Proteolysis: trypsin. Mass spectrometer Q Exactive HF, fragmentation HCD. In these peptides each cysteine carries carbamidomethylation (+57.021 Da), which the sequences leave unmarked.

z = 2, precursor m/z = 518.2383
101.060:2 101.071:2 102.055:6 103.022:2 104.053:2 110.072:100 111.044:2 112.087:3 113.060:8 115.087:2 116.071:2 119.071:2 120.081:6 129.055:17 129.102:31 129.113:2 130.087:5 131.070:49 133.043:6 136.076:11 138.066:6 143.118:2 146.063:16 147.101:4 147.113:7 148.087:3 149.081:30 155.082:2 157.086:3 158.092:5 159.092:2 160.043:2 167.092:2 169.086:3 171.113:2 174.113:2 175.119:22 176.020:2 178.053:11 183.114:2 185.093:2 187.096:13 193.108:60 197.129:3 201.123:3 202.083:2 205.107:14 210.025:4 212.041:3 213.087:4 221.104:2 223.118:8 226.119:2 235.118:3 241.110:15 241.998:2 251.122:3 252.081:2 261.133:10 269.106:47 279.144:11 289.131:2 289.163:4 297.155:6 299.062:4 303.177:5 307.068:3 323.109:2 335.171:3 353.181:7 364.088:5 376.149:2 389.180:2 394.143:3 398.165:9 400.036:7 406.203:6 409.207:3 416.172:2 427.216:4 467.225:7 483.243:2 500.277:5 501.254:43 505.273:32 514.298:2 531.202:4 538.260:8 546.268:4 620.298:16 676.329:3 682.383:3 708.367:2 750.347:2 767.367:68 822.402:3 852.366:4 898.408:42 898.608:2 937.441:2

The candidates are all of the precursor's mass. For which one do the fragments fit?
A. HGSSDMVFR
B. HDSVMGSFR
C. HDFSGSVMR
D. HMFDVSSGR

Result: D, HMFDVSSGR. The counts of b and y ions that match are 2 for A, 2 for B, 2 for C and 9 for D.

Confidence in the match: very high, 99%
Annotated peaks: 175.119 y1, 406.203 y4, 505.273 y5, 620.298 y6, 767.367 y7, 898.408 y8, 269.106 b2, 416.172 b3, 531.202 b4, 158.092 y1-NH3, 389.180 y4-NH3, 750.347 y7-NH3, 398.165 b3-H2O, 241.110 a2, 394.143 MFD internal, 104.053 immonium M, 110.072 immonium H, 112.087 immonium R-NH3, 120.081 immonium F, 129.113 immonium R